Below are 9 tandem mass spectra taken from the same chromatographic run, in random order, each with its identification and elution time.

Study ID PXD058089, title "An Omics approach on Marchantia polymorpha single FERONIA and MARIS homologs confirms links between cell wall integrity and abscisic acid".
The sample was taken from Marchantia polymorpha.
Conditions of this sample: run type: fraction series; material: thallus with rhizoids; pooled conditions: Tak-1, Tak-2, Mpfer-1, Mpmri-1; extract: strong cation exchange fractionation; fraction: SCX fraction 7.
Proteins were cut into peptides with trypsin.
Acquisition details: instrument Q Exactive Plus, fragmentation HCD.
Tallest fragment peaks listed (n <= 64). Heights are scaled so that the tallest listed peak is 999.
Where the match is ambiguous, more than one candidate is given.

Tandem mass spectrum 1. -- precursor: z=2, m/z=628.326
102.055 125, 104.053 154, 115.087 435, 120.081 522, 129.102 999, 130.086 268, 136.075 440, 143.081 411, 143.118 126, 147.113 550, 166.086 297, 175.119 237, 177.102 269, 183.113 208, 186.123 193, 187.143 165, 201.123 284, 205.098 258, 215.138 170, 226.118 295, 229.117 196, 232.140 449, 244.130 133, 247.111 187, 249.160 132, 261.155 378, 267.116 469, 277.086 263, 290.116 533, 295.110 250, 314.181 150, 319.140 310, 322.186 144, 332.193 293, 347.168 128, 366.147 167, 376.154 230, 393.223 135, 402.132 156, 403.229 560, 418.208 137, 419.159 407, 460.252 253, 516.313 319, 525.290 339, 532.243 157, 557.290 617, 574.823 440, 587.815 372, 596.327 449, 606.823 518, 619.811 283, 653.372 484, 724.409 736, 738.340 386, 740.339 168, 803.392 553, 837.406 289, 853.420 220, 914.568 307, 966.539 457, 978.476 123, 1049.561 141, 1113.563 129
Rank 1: [+43.0058]-VM[+15.9949]ELAHIAANK, probability 90%
Matched peaks:
102.055 125 "immonium E", 104.053 154 "immonium M", 115.087 435 "a1", 120.081 522 "unknown", 129.102 999 "y1-H2O", 130.086 268 "y1-NH3", 136.075 440 "unknown", 143.081 411 "b1", 143.118 126 "unknown", 147.113 550 "y1", 166.086 297 "unknown", 175.119 237 "unknown", 177.102 269 "unknown", 183.113 208 "unknown", 186.123 193 "unknown", 187.143 165 "unknown", 201.123 284 "unknown", 205.098 258 "unknown", 215.138 170 "unknown", 226.118 295 "b2-CH4SO", 229.117 196 "unknown", 232.140 449 "unknown", 244.130 133 "y2-NH3", 247.111 187 "unknown", 249.160 132 "unknown", 261.155 378 "y2", 267.116 469 "unknown", 277.086 263 "unknown", 290.116 533 "b2", 295.110 250 "unknown", 314.181 150 "y3-H2O", 319.140 310 "unknown", 322.186 144 "int(LAH)", 332.193 293 "y3", 347.168 128 "unknown", 366.147 167 "unknown", 376.154 230 "unknown", 393.223 135 "int(AHIA)", 402.132 156 "unknown", 403.229 560 "y4", 418.208 137 "b7-H2O(2+)", 419.159 407 "b3", 460.252 253 "unknown", 516.313 319 "y5", 525.290 339 "y10-CH4SO(2+)", 532.243 157 "b4", 557.290 617 "y10(2+)", 574.823 440 "unknown", 587.815 372 "unknown", 596.327 449 "parent-CH4SO(2+)", 606.823 518 "unknown", 619.811 283 "parent-NH3(2+)", 653.372 484 "y6", 724.409 736 "y7", 738.340 386 "unknown", 740.339 168 "b6", 803.392 553 "unknown", 837.406 289 "unknown", 853.420 220 "b7", 914.568 307 "unknown", 966.539 457 "y9", 978.476 123 "unknown", 1049.561 141 "unknown", 1113.563 129 "y10"
Retention time: 75.6 min

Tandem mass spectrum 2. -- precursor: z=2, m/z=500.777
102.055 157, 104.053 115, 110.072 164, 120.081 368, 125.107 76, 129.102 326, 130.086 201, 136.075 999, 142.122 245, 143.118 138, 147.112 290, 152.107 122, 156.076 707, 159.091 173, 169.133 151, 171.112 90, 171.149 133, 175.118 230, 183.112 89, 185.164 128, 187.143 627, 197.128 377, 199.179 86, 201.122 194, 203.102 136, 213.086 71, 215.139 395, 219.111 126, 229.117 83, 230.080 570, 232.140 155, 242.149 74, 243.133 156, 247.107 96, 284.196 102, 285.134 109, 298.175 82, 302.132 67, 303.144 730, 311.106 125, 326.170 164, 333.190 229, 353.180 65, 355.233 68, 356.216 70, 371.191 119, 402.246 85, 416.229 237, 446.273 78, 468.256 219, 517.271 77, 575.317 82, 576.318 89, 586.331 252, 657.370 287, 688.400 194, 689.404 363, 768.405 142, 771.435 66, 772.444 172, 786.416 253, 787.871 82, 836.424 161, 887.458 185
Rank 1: LTEAGLIFH, probability 99%
Matched peaks:
102.055 157 "immonium E", 104.053 115 "unknown", 110.072 164 "immonium H", 120.081 368 "immonium F", 125.107 76 "unknown", 129.102 326 "unknown", 130.086 201 "unknown", 136.075 999 "unknown", 142.122 245 "unknown", 143.118 138 "unknown", 147.112 290 "unknown", 152.107 122 "unknown", 156.076 707 "y1", 159.091 173 "unknown", 169.133 151 "unknown", 171.112 90 "unknown", 171.149 133 "unknown", 175.118 230 "unknown", 183.112 89 "unknown", 185.164 128 "unknown", 187.143 627 "a2", 197.128 377 "b2-H2O", 199.179 86 "unknown", 201.122 194 "unknown", 203.102 136 "unknown", 213.086 71 "unknown", 215.139 395 "b2", 219.111 126 "unknown", 229.117 83 "unknown", 230.080 570 "unknown", 232.140 155 "unknown", 242.149 74 "int(AGL)", 243.133 156 "unknown", 247.107 96 "unknown", 284.196 102 "int(GLI)", 285.134 109 "y2-H2O", 298.175 82 "unknown", 302.132 67 "int(TEA)", 303.144 730 "y2", 311.106 125 "unknown", 326.170 164 "b3-H2O", 333.190 229 "unknown", 353.180 65 "unknown", 355.233 68 "int(AGLI)", 356.216 70 "unknown", 371.191 119 "int(EAGL)", 402.246 85 "unknown", 416.229 237 "y3", 446.273 78 "unknown", 468.256 219 "unknown", 517.271 77 "unknown", 575.317 82 "unknown", 576.318 89 "unknown", 586.331 252 "y5", 657.370 287 "y6", 688.400 194 "unknown", 689.404 363 "unknown", 768.405 142 "y7-H2O", 771.435 66 "unknown", 772.444 172 "unknown", 786.416 253 "y7", 787.871 82 "unknown", 836.424 161 "unknown", 887.458 185 "y8"
Retention time: 74.9 min

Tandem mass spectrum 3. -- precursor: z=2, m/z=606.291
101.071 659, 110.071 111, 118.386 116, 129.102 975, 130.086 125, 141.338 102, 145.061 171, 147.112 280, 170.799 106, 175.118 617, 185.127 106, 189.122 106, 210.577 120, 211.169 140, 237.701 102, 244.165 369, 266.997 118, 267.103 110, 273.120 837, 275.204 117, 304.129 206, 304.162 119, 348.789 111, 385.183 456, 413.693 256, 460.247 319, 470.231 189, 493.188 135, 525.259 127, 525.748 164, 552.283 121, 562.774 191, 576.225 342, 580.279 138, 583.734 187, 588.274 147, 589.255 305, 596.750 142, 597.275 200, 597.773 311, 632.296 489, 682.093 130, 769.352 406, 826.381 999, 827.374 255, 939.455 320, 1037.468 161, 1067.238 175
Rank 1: SGQLGHGDAVDR, probability 99%
Matched peaks:
101.071 659 "immonium Q", 110.071 111 "immonium H", 118.386 116 "unknown", 129.102 975 "unknown", 130.086 125 "unknown", 141.338 102 "unknown", 145.061 171 "b2", 147.112 280 "unknown", 170.799 106 "unknown", 175.118 617 "y1", 185.127 106 "unknown", 189.122 106 "unknown", 210.577 120 "unknown", 211.169 140 "unknown", 237.701 102 "unknown", 244.165 369 "unknown", 266.997 118 "unknown", 267.103 110 "unknown", 273.120 837 "b3", 275.204 117 "unknown", 304.129 206 "unknown", 304.162 119 "unknown", 348.789 111 "unknown", 385.183 456 "y7(2+)", 413.693 256 "y8(2+)", 460.247 319 "y4", 470.231 189 "y9(2+)", 493.188 135 "unknown", 525.259 127 "y10-H2O(2+)", 525.748 164 "y10-NH3(2+)", 552.283 121 "unknown", 562.774 191 "y11(2+)", 576.225 342 "unknown", 580.279 138 "b6", 583.734 187 "unknown", 588.274 147 "unknown", 589.255 305 "unknown", 596.750 142 "unknown", 597.275 200 "parent-H2O(2+)", 597.773 311 "parent-NH3(2+)", 632.296 489 "y6", 682.093 130 "unknown", 769.352 406 "y7", 826.381 999 "y8", 827.374 255 "unknown", 939.455 320 "y9", 1037.468 161 "b11", 1067.238 175 "unknown"
Retention time: 18.7 min

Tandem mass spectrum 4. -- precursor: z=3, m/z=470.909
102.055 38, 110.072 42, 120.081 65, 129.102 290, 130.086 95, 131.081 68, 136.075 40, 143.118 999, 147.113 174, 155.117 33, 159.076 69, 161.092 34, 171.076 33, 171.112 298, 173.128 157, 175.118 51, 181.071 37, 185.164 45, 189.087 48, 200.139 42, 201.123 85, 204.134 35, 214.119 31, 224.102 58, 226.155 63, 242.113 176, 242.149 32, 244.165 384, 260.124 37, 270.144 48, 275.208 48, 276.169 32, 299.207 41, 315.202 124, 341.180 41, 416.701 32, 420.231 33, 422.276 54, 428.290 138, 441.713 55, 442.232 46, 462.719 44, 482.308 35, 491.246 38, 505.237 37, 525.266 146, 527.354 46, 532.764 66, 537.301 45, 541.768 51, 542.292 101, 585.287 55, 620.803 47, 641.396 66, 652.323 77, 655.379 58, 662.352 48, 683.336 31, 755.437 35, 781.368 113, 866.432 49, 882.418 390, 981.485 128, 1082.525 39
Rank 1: GLASTVTEDDFKK, probability 99%
Matched peaks:
102.055 38 "immonium E", 110.072 42 "unknown", 120.081 65 "immonium F", 129.102 290 "y1-H2O", 130.086 95 "y1-NH3", 131.081 68 "int(AS-CO)", 136.075 40 "unknown", 143.118 999 "a2", 147.113 174 "y1", 155.117 33 "unknown", 159.076 69 "int(AS)", 161.092 34 "int(ST-CO)", 171.076 33 "int(ST-H2O)", 171.112 298 "b2", 173.128 157 "int(TV-CO)", 175.118 51 "unknown", 181.071 37 "unknown", 185.164 45 "unknown", 189.087 48 "int(ST)", 200.139 42 "unknown", 201.123 85 "int(TV)", 204.134 35 "unknown", 214.119 31 "unknown", 224.102 58 "unknown", 226.155 63 "unknown", 242.113 176 "int(AST-H2O)", 242.149 32 "b3", 244.165 384 "unknown", 260.124 37 "int(AST)", 270.144 48 "unknown", 275.208 48 "y2", 276.169 32 "int(FK)", 299.207 41 "unknown", 315.202 124 "unknown", 341.180 41 "unknown", 416.701 32 "unknown", 420.231 33 "unknown", 422.276 54 "y3", 428.290 138 "unknown", 441.713 55 "y7(2+)", 442.232 46 "unknown", 462.719 44 "unknown", 482.308 35 "unknown", 491.246 38 "y8(2+)", 505.237 37 "unknown", 525.266 146 "unknown", 527.354 46 "unknown", 532.764 66 "y9-H2O(2+)", 537.301 45 "y4", 541.768 51 "y9(2+)", 542.292 101 "unknown", 585.287 55 "y10(2+)", 620.803 47 "y11(2+)", 641.396 66 "unknown", 652.323 77 "y5", 655.379 58 "unknown", 662.352 48 "unknown", 683.336 31 "unknown", 755.437 35 "unknown", 781.368 113 "y6", 866.432 49 "unknown", 882.418 390 "y7", 981.485 128 "y8", 1082.525 39 "y9"
Retention time: 48.9 min

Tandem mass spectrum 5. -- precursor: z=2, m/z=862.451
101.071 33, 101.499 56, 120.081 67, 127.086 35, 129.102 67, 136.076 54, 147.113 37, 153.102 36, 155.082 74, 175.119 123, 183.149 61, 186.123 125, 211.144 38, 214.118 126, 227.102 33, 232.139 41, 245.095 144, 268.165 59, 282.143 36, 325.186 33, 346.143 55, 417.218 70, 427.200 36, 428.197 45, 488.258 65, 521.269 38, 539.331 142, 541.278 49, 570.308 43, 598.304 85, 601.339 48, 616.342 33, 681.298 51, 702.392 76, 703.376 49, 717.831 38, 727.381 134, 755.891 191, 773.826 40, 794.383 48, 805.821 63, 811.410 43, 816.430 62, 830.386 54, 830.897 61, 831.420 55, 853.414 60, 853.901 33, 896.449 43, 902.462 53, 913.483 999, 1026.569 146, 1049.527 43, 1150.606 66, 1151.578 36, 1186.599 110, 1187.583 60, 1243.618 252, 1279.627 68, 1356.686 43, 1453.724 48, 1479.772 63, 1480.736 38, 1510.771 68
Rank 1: NVGPLGC[+57.0215]IPSQLANQR, probability 99%
Matched peaks:
101.071 33 "immonium Q", 101.499 56 "unknown", 120.081 67 "unknown", 127.086 35 "int(GP-CO)", 129.102 67 "unknown", 136.076 54 "unknown", 147.113 37 "unknown", 153.102 36 "unknown", 155.082 74 "int(GP)", 175.119 123 "y1", 183.149 61 "int(PL-CO)", 186.123 125 "a2", 211.144 38 "int(PL)", 214.118 126 "b2", 227.102 33 "unknown", 232.139 41 "unknown", 245.095 144 "unknown", 268.165 59 "int(GPL)", 282.143 36 "unknown", 325.186 33 "int(GPLG)", 346.143 55 "unknown", 417.218 70 "y3", 427.200 36 "unknown", 428.197 45 "int(PLGC[+57.0215])", 488.258 65 "y4", 521.269 38 "b6-NH3", 539.331 142 "unknown", 541.278 49 "int(PLGC[+57.0215]I)", 570.308 43 "unknown", 598.304 85 "unknown", 601.339 48 "y5", 616.342 33 "unknown", 681.298 51 "b7-NH3", 702.392 76 "unknown", 703.376 49 "unknown", 717.831 38 "unknown", 727.381 134 "y13(2+)", 755.891 191 "y14(2+)", 773.826 40 "unknown", 794.383 48 "b8-NH3", 805.821 63 "unknown", 811.410 43 "b8", 816.430 62 "y7", 830.386 54 "unknown", 830.897 61 "unknown", 831.420 55 "unknown", 853.414 60 "unknown", 853.901 33 "unknown", 896.449 43 "y8-NH3", 902.462 53 "unknown", 913.483 999 "y8", 1026.569 146 "y9", 1049.527 43 "unknown", 1150.606 66 "unknown", 1151.578 36 "unknown", 1186.599 110 "y10", 1187.583 60 "unknown", 1243.618 252 "y11", 1279.627 68 "unknown", 1356.686 43 "unknown", 1453.724 48 "unknown", 1479.772 63 "unknown", 1480.736 38 "unknown", 1510.771 68 "y14"
Retention time: 79.0 min

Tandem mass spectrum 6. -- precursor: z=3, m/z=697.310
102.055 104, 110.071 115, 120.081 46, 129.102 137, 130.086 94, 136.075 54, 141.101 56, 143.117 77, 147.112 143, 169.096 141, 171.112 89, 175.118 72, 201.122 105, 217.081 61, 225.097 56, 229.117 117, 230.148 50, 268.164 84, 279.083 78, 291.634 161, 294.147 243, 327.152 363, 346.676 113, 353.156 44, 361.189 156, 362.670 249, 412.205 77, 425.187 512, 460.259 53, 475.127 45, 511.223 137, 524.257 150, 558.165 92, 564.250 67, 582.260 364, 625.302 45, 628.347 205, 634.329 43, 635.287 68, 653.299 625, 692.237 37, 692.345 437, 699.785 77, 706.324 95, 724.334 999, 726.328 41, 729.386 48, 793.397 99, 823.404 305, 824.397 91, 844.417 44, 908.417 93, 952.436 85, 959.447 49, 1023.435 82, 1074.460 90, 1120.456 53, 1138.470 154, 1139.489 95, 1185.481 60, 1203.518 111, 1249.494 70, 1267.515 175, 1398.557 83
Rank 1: HSGASAAAAVEDDDTPAVMM[+15.9949]K, probability 98%
Matched peaks:
102.055 104 "immonium E", 110.071 115 "immonium H", 120.081 46 "unknown", 129.102 137 "y1-H2O", 130.086 94 "y1-NH3", 136.075 54 "unknown", 141.101 56 "int(PA-CO)", 143.117 77 "int(AV-CO)", 147.112 143 "y1", 169.096 141 "int(PA)", 171.112 89 "int(AV)", 175.118 72 "unknown", 201.122 105 "int(VE-CO)", 217.081 61 "int(DT)", 225.097 56 "b2", 229.117 117 "int(VE)", 230.148 50 "y2-CH4SO", 268.164 84 "int(PAV)", 279.083 78 "int(MM[+15.9949])", 291.634 161 "b7(2+)", 294.147 243 "y2", 327.152 363 "b8(2+)", 346.676 113 "y6(2+)", 353.156 44 "b4", 361.189 156 "y3-CH4SO", 362.670 249 "b9(2+)", 412.205 77 "b10(2+)", 425.187 512 "y3", 460.259 53 "y4-CH4SO", 475.127 45 "int(EDDD)", 511.223 137 "b6", 524.257 150 "y4", 558.165 92 "unknown", 564.250 67 "b7-H2O", 582.260 364 "b7", 625.302 45 "a8", 628.347 205 "y6-CH4SO", 634.329 43 "unknown", 635.287 68 "b8-H2O", 653.299 625 "b8", 692.237 37 "unknown", 692.345 437 "y6", 699.785 77 "b15(2+)", 706.324 95 "b9-H2O", 724.334 999 "b9", 726.328 41 "unknown", 729.386 48 "unknown", 793.397 99 "y7", 823.404 305 "b10", 824.397 91 "unknown", 844.417 44 "y8-CH4SO", 908.417 93 "y8", 952.436 85 "b11", 959.447 49 "y9-CH4SO", 1023.435 82 "y9", 1074.460 90 "unknown", 1120.456 53 "y10-H2O", 1138.470 154 "y10", 1139.489 95 "unknown", 1185.481 60 "unknown", 1203.518 111 "y11-CH4SO", 1249.494 70 "y11-H2O", 1267.515 175 "y11", 1398.557 83 "unknown"
Retention time: 50.2 min

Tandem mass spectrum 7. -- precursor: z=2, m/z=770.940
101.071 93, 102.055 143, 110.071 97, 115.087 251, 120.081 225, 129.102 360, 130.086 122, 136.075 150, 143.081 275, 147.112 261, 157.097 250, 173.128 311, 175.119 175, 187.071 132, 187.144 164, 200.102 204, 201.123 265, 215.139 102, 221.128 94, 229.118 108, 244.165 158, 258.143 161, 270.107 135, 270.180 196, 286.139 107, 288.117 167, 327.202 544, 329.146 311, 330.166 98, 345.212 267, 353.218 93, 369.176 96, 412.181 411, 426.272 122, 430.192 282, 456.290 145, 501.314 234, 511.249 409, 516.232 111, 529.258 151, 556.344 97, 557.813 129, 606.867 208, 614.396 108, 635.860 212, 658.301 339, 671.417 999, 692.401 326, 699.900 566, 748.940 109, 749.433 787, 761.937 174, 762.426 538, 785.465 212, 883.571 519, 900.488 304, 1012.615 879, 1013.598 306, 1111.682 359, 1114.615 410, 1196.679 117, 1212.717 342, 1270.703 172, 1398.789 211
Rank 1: [+43.0058]-VGETVELVGLRPTK, probability 90%
Matched peaks:
101.071 93 "unknown", 102.055 143 "immonium E", 110.071 97 "unknown", 115.087 251 "a1", 120.081 225 "unknown", 129.102 360 "y1-H2O", 130.086 122 "y1-NH3", 136.075 150 "unknown", 143.081 275 "b1", 147.112 261 "y1", 157.097 250 "int(VG)", 173.128 311 "int(TV-CO)", 175.119 175 "unknown", 187.071 132 "int(GE)", 187.144 164 "unknown", 200.102 204 "b2", 201.123 265 "int(TV)", 215.139 102 "unknown", 221.128 94 "unknown", 229.118 108 "int(VE)", 244.165 158 "unknown", 258.143 161 "unknown", 270.107 135 "int(GET-H2O)", 270.180 196 "int(LVG)", 286.139 107 "unknown", 288.117 167 "int(GET)", 327.202 544 "y3-H2O", 329.146 311 "b3", 330.166 98 "int(ETV)", 345.212 267 "y3", 353.218 93 "unknown", 369.176 96 "unknown", 412.181 411 "b4-H2O", 426.272 122 "unknown", 430.192 282 "b4", 456.290 145 "unknown", 501.314 234 "y4", 511.249 409 "b5-H2O", 516.232 111 "unknown", 529.258 151 "b5", 556.344 97 "y10(2+)", 557.813 129 "unknown", 606.867 208 "y11(2+)", 614.396 108 "y5", 635.860 212 "unknown", 658.301 339 "b6", 671.417 999 "y6", 692.401 326 "unknown", 699.900 566 "y13(2+)", 748.940 109 "unknown", 749.433 787 "unknown", 761.937 174 "parent-H2O(2+)", 762.426 538 "parent-NH3(2+)", 785.465 212 "unknown", 883.571 519 "y8", 900.488 304 "unknown", 1012.615 879 "y9", 1013.598 306 "unknown", 1111.682 359 "y10", 1114.615 410 "unknown", 1196.679 117 "unknown", 1212.717 342 "y11", 1270.703 172 "unknown", 1398.789 211 "y13"
Retention time: 83.0 min

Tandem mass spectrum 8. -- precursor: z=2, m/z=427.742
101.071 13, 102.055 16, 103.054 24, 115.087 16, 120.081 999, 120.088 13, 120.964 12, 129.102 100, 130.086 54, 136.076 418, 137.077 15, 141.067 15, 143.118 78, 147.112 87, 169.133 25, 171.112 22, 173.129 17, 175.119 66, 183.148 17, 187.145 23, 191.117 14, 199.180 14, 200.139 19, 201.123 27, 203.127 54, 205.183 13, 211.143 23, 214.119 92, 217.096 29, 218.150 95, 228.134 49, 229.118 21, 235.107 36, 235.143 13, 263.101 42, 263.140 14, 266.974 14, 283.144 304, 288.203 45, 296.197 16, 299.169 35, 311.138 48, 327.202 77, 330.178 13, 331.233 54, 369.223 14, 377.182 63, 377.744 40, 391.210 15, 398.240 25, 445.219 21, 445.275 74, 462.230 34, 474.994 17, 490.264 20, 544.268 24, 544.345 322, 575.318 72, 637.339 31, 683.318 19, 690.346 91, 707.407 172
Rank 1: FYVNLAK, probability 99%
Matched peaks:
101.071 13 "unknown", 102.055 16 "unknown", 103.054 24 "unknown", 115.087 16 "unknown", 120.081 999 "immonium F", 120.088 13 "unknown", 120.964 12 "unknown", 129.102 100 "y1-H2O", 130.086 54 "y1-NH3", 136.076 418 "immonium Y", 137.077 15 "immonium Y iso1", 141.067 15 "unknown", 143.118 78 "unknown", 147.112 87 "y1", 169.133 25 "unknown", 171.112 22 "unknown", 173.129 17 "unknown", 175.119 66 "unknown", 183.148 17 "unknown", 187.145 23 "unknown", 191.117 14 "unknown", 199.180 14 "unknown", 200.139 19 "y2-H2O", 201.123 27 "y2-NH3", 203.127 54 "unknown", 205.183 13 "unknown", 211.143 23 "unknown", 214.119 92 "int(VN)", 217.096 29 "unknown", 218.150 95 "y2", 228.134 49 "int(NL)", 229.118 21 "unknown", 235.107 36 "unknown", 235.143 13 "int(YV-CO)", 263.101 42 "unknown", 263.140 14 "int(YV)", 266.974 14 "unknown", 283.144 304 "a2", 288.203 45 "unknown", 296.197 16 "unknown", 299.169 35 "int(NLA)", 311.138 48 "b2", 327.202 77 "int(VNL)", 330.178 13 "unknown", 331.233 54 "y3", 369.223 14 "unknown", 377.182 63 "int(YVN)", 377.744 40 "unknown", 391.210 15 "unknown", 398.240 25 "int(VNLA)", 445.219 21 "unknown", 445.275 74 "y4", 462.230 34 "unknown", 474.994 17 "unknown", 490.264 20 "int(YVNL)", 544.268 24 "unknown", 544.345 322 "y5", 575.318 72 "unknown", 637.339 31 "b5", 683.318 19 "unknown", 690.346 91 "unknown", 707.407 172 "y6"
Retention time: 59.3 min

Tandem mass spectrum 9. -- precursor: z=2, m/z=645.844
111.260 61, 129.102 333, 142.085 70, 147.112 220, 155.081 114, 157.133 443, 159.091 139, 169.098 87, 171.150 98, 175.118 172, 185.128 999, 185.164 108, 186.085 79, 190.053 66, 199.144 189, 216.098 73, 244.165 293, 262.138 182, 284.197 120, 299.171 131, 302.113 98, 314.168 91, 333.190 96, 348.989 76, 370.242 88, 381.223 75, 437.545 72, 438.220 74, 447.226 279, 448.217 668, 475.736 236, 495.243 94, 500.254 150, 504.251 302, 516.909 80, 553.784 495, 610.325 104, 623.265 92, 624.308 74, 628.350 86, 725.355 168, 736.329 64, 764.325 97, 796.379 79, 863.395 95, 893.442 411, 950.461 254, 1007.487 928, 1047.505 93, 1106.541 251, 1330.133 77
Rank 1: ALVGGPATQDHPK, probability 99%
Matched peaks:
111.260 61 "unknown", 129.102 333 "y1-H2O", 142.085 70 "unknown", 147.112 220 "y1", 155.081 114 "int(GP)", 157.133 443 "a2", 159.091 139 "unknown", 169.098 87 "int(PA)", 171.150 98 "unknown", 175.118 172 "unknown", 185.128 999 "b2", 185.164 108 "unknown", 186.085 79 "unknown", 190.053 66 "unknown", 199.144 189 "unknown", 216.098 73 "unknown", 244.165 293 "y2", 262.138 182 "unknown", 284.197 120 "b3", 299.171 131 "unknown", 302.113 98 "unknown", 314.168 91 "unknown", 333.190 96 "unknown", 348.989 76 "unknown", 370.242 88 "unknown", 381.223 75 "y3", 437.545 72 "unknown", 438.220 74 "y8-H2O(2+)", 447.226 279 "y8(2+)", 448.217 668 "unknown", 475.736 236 "y9(2+)", 495.243 94 "y10-H2O(2+)", 500.254 150 "unknown", 504.251 302 "y10(2+)", 516.909 80 "unknown", 553.784 495 "y11(2+)", 610.325 104 "y12(2+)", 623.265 92 "unknown", 624.308 74 "y5", 628.350 86 "unknown", 725.355 168 "y6", 736.329 64 "unknown", 764.325 97 "unknown", 796.379 79 "unknown", 863.395 95 "unknown", 893.442 411 "y8", 950.461 254 "y9", 1007.487 928 "y10", 1047.505 93 "b11", 1106.541 251 "y11", 1330.133 77 "unknown"
Retention time: 26.6 min